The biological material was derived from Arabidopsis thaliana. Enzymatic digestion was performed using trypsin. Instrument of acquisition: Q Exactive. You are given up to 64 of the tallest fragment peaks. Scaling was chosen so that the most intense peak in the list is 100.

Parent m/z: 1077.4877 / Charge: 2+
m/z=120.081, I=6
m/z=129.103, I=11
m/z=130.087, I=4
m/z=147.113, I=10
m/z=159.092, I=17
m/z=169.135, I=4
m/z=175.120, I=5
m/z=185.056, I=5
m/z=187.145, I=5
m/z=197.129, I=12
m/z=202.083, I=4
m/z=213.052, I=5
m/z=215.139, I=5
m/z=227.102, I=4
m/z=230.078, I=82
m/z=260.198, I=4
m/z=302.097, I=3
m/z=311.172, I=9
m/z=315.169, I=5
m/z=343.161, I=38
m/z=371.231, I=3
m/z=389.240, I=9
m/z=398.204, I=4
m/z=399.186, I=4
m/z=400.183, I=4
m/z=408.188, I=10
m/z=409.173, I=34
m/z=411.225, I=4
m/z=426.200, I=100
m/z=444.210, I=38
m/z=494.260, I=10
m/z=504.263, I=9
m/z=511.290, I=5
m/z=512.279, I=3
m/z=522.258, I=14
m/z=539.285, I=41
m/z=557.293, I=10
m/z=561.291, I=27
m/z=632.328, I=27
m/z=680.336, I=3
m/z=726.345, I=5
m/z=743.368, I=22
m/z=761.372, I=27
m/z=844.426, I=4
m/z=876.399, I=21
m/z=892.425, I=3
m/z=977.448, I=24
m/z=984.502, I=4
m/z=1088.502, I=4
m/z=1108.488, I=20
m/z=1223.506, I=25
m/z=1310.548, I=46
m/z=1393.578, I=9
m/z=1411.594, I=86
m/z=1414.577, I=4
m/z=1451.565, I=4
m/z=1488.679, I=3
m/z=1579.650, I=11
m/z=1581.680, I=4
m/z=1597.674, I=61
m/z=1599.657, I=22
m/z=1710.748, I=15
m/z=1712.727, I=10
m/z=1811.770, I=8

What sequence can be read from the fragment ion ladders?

Neutral mass 2152.961 Da (precursor m/z 1077.4877, 2+).

y ions read from the C-terminal end; the starting point is water plus a proton (19.018):
y1 147.113: +128.095 = K
y2 260.198: +113.085 = L/I
y3 389.240: +129.042 = E
y4 504.263: +115.023 = D
y5 561.291: +57.028 = G
y6 632.328: +71.037 = A
y7 761.372: +129.044 = E
y8 876.399: +115.027 = D
y9 977.448: +101.049 = T
y10 1108.488: +131.040 = M
y11 1223.506: +115.018 = D
y12 1310.548: +87.042 = S
y13 1411.594: +101.046 = T
y14 1597.674: +186.080 = W
y15 1710.748: +113.074 = L/I
How far from the last y ion to MH+? 443.22 = an unresolved gap

For the b series, read from the N-terminus and start from a proton (1.007):
b2 230.078: +229.071 = a gap that could be D + N
b3 343.161: +113.083 = L/I
b4 444.210: +101.049 = T
b5 557.293: +113.083 = L/I
b6 743.368: +186.075 = W
b7 844.426: +101.058 = T

Result: <229.071>LTLWTSDMTDEAGDELK, incomplete where a mass is shown. I and L are not distinguished.

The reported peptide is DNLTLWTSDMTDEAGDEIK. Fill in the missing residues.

DN accounts for the 229.071 gap (calc. 229.070).
Peptide mass: 2152.947 Da (calculated).

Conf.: very high, 99%
Annotated peaks: 129.103 y1-H2O; 130.087 y1-NH3; 147.113 y1; 159.092 Imm-W; 187.145 int LT-CO; 197.129 int LT-H2O; 202.083 a2; 213.052 b2-NH3; 215.139 int LT; 230.078 b2; 260.198 y2; 302.097 int GDE; 315.169 a3; 343.161 b3; 371.231 y3-H2O; 389.240 y3; 426.200 b4-H2O; 444.210 b4; 504.263 y4; 539.285 b5-H2O; 557.293 b5; 561.291 y5; 632.328 y6; 726.345 b6-NH3; 743.368 b6; 761.372 y7; 844.426 b7; 876.399 y8; 977.448 y9; 1108.488 y10; 1223.506 y11; 1310.548 y12; 1393.578 b12; 1411.594 y13; 1579.650 y14-H2O; 1597.674 y14; 1710.748 y15